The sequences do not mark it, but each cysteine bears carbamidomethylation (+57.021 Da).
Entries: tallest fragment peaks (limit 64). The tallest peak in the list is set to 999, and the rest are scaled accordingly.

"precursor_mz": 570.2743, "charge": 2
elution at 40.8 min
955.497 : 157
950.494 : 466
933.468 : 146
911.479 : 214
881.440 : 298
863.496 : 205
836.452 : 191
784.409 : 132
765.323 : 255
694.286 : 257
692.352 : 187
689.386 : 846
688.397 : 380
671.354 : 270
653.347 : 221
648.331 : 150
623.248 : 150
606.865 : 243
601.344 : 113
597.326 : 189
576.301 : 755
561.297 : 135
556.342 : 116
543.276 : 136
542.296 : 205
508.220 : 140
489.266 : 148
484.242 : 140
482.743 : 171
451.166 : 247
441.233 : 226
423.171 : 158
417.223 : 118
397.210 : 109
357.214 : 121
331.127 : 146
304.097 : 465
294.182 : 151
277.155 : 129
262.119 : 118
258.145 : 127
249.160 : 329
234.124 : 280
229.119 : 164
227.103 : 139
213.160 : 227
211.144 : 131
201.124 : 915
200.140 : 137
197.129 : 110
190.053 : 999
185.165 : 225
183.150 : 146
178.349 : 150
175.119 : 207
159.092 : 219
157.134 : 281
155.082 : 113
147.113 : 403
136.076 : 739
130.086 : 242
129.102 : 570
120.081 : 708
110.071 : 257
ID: (+42.01)-M(+15.99)NFISDQVK
ID confidence: very high
Modifications: acetylation on the N-terminus and oxidation on M1 | Calculated mass: 1138.5329 Da | Explained intensity: 39% | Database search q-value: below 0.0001 | Order not shown by the fragments: D6-V8
Ion assignments:
955.497 : 157 unassigned
950.494 : 466 y8
933.468 : 146 y8-NH3
911.479 : 214 unassigned
881.440 : 298 unassigned
863.496 : 205 unassigned
836.452 : 191 y7
784.409 : 132 unassigned
765.323 : 255 unassigned
694.286 : 257 unassigned
692.352 : 187 unassigned
689.386 : 846 y6
688.397 : 380 unassigned
671.354 : 270 unassigned
653.347 : 221 unassigned
648.331 : 150 unassigned
623.248 : 150 unassigned
606.865 : 243 unassigned
601.344 : 113 unassigned
597.326 : 189 unassigned
576.301 : 755 y5
561.297 : 135 unassigned
556.342 : 116 unassigned
543.276 : 136 unassigned
542.296 : 205 unassigned
508.220 : 140 unassigned
489.266 : 148 y4
484.242 : 140 unassigned
482.743 : 171 unassigned
451.166 : 247 b3
441.233 : 226 unassigned
423.171 : 158 a3
417.223 : 118 unassigned
397.210 : 109 unassigned
357.214 : 121 y3-NH3
331.127 : 146 int SDQ
304.097 : 465 b2
294.182 : 151 unassigned
277.155 : 129 unassigned
262.119 : 118 unassigned
258.145 : 127 unassigned
249.160 : 329 unassigned
234.124 : 280 unassigned
229.119 : 164 unassigned
227.103 : 139 unassigned
213.160 : 227 unassigned
211.144 : 131 unassigned
201.124 : 915 unassigned
200.140 : 137 unassigned
197.129 : 110 unassigned
190.053 : 999 b1
185.165 : 225 unassigned
183.150 : 146 unassigned
178.349 : 150 unassigned
175.119 : 207 unassigned
159.092 : 219 unassigned
157.134 : 281 unassigned
155.082 : 113 unassigned
147.113 : 403 y1
136.076 : 739 unassigned
130.086 : 242 y1-NH3
129.102 : 570 y1-H2O
120.081 : 708 imm F
110.071 : 257 unassigned

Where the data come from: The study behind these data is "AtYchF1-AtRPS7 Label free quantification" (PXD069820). Sample origin: Arabidopsis thaliana. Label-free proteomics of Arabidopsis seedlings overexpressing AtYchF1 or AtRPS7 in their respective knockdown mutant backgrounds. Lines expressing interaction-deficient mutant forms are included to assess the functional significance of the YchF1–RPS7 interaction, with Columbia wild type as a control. Conditions of this sample: material: whole seedlings; time: 11 days old. Proteolysis: trypsin. Fragmentation: HCD; instrument: Orbitrap Fusion Lumos.